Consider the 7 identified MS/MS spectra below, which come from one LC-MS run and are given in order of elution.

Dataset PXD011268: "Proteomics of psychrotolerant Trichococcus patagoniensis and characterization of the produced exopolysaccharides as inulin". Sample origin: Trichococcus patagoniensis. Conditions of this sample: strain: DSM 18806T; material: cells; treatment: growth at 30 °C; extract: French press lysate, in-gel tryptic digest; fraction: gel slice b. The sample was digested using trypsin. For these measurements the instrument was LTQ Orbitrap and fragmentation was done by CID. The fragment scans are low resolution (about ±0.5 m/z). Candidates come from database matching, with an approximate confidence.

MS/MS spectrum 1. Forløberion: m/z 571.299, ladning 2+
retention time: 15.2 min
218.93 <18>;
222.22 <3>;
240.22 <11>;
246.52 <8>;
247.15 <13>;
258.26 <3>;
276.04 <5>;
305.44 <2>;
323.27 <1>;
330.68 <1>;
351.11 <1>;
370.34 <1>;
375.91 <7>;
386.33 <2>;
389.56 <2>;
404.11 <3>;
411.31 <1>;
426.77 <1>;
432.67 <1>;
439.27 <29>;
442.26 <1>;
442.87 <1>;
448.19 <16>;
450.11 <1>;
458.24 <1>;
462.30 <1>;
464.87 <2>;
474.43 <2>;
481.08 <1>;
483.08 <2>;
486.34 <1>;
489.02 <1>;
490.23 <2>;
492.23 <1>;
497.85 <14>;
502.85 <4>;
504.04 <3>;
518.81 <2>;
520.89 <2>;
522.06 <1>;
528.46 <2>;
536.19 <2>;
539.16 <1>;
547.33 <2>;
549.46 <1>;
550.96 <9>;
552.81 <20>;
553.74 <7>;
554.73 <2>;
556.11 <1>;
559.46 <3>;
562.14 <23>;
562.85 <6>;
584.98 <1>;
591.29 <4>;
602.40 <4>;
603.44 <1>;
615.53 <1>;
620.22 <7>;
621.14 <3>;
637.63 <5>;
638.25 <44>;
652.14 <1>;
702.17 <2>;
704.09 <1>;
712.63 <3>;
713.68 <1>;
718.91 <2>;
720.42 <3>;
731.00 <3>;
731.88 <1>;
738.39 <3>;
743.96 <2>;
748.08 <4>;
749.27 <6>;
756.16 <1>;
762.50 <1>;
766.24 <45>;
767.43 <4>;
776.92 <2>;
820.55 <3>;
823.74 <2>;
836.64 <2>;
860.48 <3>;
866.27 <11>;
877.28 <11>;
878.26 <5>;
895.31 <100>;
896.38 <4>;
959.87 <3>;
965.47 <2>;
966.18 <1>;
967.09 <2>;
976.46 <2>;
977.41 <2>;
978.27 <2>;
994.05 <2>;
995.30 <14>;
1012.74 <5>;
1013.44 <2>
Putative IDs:
  FVEKSFQEK, probability 99%
Intensity explained: 66% | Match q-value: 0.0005 | Organism: Trichococcus patagoniensis | Neutral mass: 1140.583 Da | Residues the ladder does not order: none
Annotation: 895.31 [y_7], 766.24 [y_6], 638.25 [y_5], 439.27 [y_7-H2O++], 562.14 [p-H2O++], 218.93 [a_2], 448.19 [y_7++], 497.85 [y_8++], 995.30 [b_8], 247.15 [b_2], 877.28 [y_7-H2O], 866.27 [b_7], 550.96 [y_4], 375.91 [b_3], 620.22 [y_5-H2O], 749.27 [y_6-NH3], 276.04 [y_2], 591.29 [b_5], 767.43 [y_6 iso1], 896.38 [y_7 iso1], 404.11 [y_3]

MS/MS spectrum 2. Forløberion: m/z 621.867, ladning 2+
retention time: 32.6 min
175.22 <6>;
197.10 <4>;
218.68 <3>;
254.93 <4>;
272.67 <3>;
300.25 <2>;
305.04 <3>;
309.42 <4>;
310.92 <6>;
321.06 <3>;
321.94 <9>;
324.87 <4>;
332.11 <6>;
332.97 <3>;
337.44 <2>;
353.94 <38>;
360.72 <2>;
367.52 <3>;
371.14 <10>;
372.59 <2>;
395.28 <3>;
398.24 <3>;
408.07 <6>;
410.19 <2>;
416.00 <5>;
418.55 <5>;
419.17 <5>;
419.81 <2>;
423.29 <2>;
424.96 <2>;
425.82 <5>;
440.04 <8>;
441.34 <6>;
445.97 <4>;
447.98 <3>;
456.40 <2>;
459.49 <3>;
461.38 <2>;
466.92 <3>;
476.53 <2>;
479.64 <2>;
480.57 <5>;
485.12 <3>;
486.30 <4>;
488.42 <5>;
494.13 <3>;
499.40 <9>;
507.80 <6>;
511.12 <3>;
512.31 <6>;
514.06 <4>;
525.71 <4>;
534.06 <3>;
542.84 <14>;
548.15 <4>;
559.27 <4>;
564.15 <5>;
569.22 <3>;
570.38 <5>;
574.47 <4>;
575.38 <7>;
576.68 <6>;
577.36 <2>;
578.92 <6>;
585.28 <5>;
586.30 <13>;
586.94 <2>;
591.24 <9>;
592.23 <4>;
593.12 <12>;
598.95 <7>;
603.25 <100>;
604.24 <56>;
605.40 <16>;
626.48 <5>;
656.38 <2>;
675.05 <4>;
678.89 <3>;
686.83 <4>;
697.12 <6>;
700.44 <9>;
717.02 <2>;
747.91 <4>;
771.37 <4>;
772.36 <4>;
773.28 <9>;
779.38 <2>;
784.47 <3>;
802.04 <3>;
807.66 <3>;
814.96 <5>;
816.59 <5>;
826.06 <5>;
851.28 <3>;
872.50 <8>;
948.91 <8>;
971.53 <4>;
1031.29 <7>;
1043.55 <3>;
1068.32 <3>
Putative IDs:
  ASIVVM(+15.99)GPLLAR, probability 90%
Intensity explained: 11% | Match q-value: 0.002 | Organism: Trichococcus patagoniensis | Neutral mass: 1241.719 Da | Residues the ladder does not order: M6-G7, L9-A11
Annotation: 542.84 [y_10++], 586.30 [y_11++], 371.14 [b_4], 773.28 [y_7], 872.50 [y_8], 175.22 [y_1], 971.53 [y_9], 771.37 [b_8], 569.22 [y_5], 656.38 [b_7-H2O]

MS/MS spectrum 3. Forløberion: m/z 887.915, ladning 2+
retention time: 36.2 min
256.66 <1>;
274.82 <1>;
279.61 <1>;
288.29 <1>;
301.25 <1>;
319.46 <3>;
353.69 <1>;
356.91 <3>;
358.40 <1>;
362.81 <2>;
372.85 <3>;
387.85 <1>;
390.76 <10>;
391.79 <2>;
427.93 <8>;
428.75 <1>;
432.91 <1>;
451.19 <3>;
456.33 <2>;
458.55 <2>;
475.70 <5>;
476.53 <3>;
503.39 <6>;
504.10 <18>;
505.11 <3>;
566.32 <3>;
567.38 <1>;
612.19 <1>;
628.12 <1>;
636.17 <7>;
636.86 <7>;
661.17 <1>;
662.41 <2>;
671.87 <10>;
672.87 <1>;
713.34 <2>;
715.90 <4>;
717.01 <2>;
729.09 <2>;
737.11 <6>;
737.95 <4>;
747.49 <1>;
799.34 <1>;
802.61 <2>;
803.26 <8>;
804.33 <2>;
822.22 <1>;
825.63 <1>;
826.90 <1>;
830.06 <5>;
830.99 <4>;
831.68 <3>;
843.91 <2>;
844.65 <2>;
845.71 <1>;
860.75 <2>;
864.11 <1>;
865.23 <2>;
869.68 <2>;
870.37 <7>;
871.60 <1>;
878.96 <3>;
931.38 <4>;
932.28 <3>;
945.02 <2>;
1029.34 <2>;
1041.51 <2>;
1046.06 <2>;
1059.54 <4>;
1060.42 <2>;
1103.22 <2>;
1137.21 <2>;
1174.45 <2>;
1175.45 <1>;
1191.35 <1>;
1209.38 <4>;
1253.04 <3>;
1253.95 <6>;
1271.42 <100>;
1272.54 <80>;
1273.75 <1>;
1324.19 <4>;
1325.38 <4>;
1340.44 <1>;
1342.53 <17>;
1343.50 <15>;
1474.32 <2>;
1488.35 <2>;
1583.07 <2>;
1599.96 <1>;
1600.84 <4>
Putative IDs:
  IGMMAPDQTTYDYLR, probability 99%
Intensity explained: 62% | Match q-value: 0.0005 | Organism: Trichococcus patagoniensis | Neutral mass: 1773.815 Da | Residues the ladder does not order: I1-M4, Y13-R15
Annotation: 1271.42 [y_10], 1272.54 [y_10 iso1], 504.10 [b_5], 1342.53 [y_11], 1343.50 [y_11 iso1], 671.87 [y_11++], 636.17 [y_10++], 931.38 [y_7], 1325.38 [y_11-NH3], 1059.54 [y_8], 1209.38 [b_11], 932.28 [y_7 iso1], 878.96 [p-H2O++], 505.11 [b_5 iso1], 566.32 [y_4], 451.19 [y_3], 729.09 [y_5], 1174.45 [y_9], 1060.42 [y_8 iso1], 1175.45 [y_9 iso1], 567.38 [y_4 iso1]

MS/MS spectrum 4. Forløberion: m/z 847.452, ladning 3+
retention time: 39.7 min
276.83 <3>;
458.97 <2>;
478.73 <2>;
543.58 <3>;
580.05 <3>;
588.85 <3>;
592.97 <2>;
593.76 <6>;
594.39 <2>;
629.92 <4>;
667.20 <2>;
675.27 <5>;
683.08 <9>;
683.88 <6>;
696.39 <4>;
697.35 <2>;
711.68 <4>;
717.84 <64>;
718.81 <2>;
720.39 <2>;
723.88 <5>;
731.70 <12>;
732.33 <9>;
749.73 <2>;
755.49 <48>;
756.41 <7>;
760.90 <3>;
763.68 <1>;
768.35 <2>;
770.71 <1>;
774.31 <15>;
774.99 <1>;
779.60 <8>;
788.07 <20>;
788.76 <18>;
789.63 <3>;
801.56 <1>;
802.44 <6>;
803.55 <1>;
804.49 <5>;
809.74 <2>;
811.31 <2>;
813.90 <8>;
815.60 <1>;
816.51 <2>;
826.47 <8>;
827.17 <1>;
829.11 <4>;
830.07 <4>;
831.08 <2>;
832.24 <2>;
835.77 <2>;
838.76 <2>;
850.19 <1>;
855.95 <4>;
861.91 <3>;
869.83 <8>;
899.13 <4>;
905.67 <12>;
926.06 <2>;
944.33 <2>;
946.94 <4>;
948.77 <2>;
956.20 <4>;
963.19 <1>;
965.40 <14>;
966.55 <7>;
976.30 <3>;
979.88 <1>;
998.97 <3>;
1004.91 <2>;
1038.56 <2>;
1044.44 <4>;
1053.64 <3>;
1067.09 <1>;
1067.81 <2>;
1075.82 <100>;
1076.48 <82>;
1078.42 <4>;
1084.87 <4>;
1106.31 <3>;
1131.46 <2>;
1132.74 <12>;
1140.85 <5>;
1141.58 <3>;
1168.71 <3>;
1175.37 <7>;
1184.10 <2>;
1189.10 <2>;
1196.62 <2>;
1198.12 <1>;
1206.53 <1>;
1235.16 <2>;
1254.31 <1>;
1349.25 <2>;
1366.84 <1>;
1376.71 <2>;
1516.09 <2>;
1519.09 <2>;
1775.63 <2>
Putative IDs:
  LYIPEQM(+15.99)GM(+15.99)RNPIYATSIGLIK, probability 99%
Intensity explained: 48% | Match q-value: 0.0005 | Organism: Trichococcus patagoniensis | Neutral mass: 2539.334 Da | Residues the ladder does not order: L1-Y2, P4-Q6, M7-N11, T16-K22
Annotation: 1075.82 [y_19++], 717.84 [y_19+++], 755.49 [y_20+++], 788.76 [b_13++], 965.40 [y_9], 1132.74 [y_20++], 731.70 [b_12++], 905.67 [b_15++], 683.08 [b_11++], 779.60 [b_13-H2O++], 869.83 [b_14++], 966.55 [y_9 iso1], 802.44 [y_8], 899.13 [y_16++], 946.94 [b_16-H2O++], 803.55 [y_8 iso1]

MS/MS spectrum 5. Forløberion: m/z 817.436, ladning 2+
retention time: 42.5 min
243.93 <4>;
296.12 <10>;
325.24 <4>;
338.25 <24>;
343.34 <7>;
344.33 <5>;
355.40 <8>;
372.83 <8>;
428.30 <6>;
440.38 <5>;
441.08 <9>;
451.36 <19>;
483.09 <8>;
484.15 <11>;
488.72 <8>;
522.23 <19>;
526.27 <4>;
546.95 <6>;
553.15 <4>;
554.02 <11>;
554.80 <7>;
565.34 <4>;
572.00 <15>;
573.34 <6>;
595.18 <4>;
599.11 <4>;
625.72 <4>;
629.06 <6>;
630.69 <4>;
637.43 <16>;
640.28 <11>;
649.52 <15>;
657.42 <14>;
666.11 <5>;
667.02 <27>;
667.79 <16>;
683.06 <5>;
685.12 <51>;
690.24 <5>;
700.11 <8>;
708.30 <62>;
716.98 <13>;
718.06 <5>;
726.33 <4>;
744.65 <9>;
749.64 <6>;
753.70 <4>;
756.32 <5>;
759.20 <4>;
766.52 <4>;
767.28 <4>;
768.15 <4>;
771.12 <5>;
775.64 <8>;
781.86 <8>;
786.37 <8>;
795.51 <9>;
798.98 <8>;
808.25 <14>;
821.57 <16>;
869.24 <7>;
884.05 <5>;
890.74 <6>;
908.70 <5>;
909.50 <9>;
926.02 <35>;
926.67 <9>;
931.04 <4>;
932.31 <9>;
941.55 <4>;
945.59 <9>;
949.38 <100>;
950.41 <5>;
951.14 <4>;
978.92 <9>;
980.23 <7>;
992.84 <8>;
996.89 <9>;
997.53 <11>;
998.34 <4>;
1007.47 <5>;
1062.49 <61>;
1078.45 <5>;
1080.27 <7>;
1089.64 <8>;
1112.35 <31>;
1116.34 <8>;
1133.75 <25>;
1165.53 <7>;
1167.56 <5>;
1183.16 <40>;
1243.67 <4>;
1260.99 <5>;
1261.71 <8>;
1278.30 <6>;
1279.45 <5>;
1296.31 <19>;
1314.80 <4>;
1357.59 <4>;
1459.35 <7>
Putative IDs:
  LSGDQAIQIADALYR, probability 99%
Intensity explained: 49% | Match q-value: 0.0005 | Organism: Trichococcus patagoniensis | Neutral mass: 1632.857 Da | Residues the ladder does not order: L1-D4, Y14-R15
Annotation: 949.38 [y_8], 708.30 [y_6], 1062.49 [y_9], 685.12 [b_7], 1112.35 [b_11], 1133.75 [y_10], 338.25 [y_2], 522.23 [y_4], 451.36 [y_3], 821.57 [y_7], 637.43 [y_5], 572.00 [b_6], 808.25 [p-H2O++], 997.53 [b_10], 554.02 [b_6-H2O], 484.15 [b_5-NH3], 795.51 [b_8-H2O], 909.50 [b_9-NH3], 932.31 [y_8-NH3], 483.09 [b_5-H2O], 1261.71 [y_11], 1165.53 [b_12-H2O], 690.24 [y_6-H2O], 950.41 [y_8 iso1], 998.34 [b_10 iso1], 1243.67 [y_11-H2O]

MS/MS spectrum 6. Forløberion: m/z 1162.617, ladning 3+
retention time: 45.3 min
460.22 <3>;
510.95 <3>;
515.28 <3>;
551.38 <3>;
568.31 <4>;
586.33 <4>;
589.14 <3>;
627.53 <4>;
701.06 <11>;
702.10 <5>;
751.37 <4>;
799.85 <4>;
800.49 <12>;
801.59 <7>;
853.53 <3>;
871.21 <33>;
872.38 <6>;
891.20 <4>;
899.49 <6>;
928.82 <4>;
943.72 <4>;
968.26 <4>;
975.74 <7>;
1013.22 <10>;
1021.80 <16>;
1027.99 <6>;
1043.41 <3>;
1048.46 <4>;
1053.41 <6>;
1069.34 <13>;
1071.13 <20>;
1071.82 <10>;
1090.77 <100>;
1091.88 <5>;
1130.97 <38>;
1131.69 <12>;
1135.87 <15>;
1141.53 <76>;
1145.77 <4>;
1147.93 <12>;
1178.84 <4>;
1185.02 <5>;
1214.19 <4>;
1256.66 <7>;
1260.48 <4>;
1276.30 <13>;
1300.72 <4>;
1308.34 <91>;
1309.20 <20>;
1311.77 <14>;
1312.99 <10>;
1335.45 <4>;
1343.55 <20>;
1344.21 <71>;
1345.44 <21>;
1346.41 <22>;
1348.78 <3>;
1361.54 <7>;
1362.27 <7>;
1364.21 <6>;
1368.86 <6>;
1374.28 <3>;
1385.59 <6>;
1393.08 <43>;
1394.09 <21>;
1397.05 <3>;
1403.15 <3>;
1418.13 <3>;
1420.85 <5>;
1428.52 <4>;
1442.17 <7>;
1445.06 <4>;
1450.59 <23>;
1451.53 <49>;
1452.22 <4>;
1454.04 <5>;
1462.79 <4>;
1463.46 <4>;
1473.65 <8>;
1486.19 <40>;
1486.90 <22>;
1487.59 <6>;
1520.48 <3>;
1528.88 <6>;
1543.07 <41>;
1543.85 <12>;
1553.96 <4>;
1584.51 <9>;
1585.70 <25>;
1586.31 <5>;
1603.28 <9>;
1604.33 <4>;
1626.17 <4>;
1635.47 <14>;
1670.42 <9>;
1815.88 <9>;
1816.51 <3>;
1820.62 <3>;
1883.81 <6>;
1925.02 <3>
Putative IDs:
  TDGKLADVAPTM(+15.99)LDLLNVEKPAEMTGESLIVKA, probability 99%
Intensity explained: 48% | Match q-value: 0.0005 | Organism: Trichococcus patagoniensis | Neutral mass: 3484.829 Da | Residues the ladder does not order: T1-D2, L13-D14, N17-V18, P21-A22, M24-G26, S28-A33
Annotation: 1090.77 [y_31+++], 1308.34 [y_24++], 1393.08 [y_26++], 1543.07 [y_29++], 1486.19 [y_28++], 871.21 [b_9], 1585.70 [y_15-NH3 or b_30++], 1450.59 [y_27++], 1071.13 [b_20++], 1343.55 [y_25++], 1021.80 [y_19++], 1135.87 [y_21++], 1635.47 [y_31++], 1276.30 [b_24-H2O++ or b_24-NH3++], 1069.34 [b_11], 800.49 [y_22-H2O+++ or b_8], 701.06 [b_7], 1071.82 [y_30+++], 1815.88 [y_17], 1473.65 [y_14], 1883.81 [b_18], 872.38 [b_9 iso1], 1364.21 [b_26++], 702.10 [b_7 iso1], 968.26 [b_10], 1428.52 [b_27++], 586.33 [b_6], 1048.46 [y_10], 589.14 [y_11++], 515.28 [b_5]

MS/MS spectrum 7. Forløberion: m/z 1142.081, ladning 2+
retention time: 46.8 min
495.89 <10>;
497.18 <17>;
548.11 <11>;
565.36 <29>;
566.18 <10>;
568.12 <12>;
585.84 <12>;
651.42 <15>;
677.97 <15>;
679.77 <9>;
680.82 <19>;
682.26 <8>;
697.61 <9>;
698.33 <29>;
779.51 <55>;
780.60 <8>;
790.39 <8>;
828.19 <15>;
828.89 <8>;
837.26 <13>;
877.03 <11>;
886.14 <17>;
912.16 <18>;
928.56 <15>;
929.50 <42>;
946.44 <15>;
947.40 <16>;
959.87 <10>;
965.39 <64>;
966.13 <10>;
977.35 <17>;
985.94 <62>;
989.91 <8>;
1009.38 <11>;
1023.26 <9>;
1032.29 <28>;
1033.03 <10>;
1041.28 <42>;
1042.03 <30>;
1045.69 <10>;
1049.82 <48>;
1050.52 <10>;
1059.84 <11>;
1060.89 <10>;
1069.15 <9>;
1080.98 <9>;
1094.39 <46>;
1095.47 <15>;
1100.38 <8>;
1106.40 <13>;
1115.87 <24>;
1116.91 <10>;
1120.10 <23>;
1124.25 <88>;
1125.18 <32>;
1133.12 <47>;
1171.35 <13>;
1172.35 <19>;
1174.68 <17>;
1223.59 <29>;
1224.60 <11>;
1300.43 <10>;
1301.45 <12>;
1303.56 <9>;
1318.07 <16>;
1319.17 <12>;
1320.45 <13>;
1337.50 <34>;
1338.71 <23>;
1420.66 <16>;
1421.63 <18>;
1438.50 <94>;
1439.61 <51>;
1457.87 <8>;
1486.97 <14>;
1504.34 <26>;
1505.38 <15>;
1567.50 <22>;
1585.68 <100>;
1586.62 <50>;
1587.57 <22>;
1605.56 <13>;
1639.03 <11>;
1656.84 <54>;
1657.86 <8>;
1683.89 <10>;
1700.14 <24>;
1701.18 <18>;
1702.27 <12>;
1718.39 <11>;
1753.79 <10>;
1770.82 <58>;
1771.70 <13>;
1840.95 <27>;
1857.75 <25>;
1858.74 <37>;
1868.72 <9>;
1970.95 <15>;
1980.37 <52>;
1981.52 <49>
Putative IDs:
  AIQLSNAFTNEEWTLFDRK, probability 99%
Intensity explained: 50% | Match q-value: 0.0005 | Organism: Trichococcus patagoniensis | Neutral mass: 2282.147 Da | Residues the ladder does not order: A1-I2, F16-K19
Annotation: 1585.68 [y_12], 1438.50 [y_11], 965.39 [y_7], 985.94 [y_16++], 1770.82 [y_14], 779.51 [y_6], 1656.84 [y_13], 1439.61 [y_11 iso1], 1586.62 [y_12 iso1], 1049.82 [y_17++], 1133.12 [p-H2O++], 1094.39 [y_8], 929.50 [y_15++], 1337.50 [y_10], 698.33 [b_7], 1223.59 [y_9], 565.36 [y_4], 1857.75 [y_15], 1421.63 [y_11-NH3], 886.14 [y_14++], 1420.66 [y_11-H2O], 947.40 [y_7-H2O], 928.56 [b_9-H2O], 946.44 [b_9], 1970.95 [y_16], 1095.47 [y_8 iso1], 1771.70 [y_14 iso1], 1605.56 [b_14], 1224.60 [y_9 iso1], 1753.79 [y_14-NH3], 566.18 [y_4 iso1], 828.89 [y_13++], 1657.86 [y_13 iso1], 780.60 [y_6 iso1]